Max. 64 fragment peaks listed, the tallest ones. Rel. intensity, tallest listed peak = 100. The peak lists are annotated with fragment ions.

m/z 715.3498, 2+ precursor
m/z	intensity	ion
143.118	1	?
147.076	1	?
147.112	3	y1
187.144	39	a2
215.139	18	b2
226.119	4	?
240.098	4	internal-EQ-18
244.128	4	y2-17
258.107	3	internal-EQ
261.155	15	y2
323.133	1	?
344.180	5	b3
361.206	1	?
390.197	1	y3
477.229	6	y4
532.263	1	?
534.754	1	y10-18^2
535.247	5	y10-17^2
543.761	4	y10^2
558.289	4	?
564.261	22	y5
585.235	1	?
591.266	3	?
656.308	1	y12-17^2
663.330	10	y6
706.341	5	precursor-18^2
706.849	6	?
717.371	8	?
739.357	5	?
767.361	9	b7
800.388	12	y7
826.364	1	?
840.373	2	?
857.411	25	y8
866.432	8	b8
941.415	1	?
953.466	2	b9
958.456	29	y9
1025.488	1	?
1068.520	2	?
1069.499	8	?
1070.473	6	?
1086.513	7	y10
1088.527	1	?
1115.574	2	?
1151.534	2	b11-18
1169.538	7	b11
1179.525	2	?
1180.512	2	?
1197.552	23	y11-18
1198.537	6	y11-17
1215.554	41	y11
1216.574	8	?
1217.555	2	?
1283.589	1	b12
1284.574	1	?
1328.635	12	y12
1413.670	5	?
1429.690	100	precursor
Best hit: TLEQTGHVSSENK
Estimated confidence: almost certain, 99%
Calculated monoisotopic mass: 1428.6845 Da
Error: +0.4 ppm
Intensity explained: 84%
Cleavages seen: 12 of 12
Protein: Ras GTPase-activating-like protein IQGAP2 (IQGAP2, Q13576)
Precursor neutral mass: 1428.685 Da

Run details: Source species: Homo sapiens. Sample conditions: material: kidney glomeruli (laser-microdissected, FFPE biopsy); clinical group: minimal change disease. Protease for the digest: trypsin. Measurements were performed with Q Exactive as the instrument.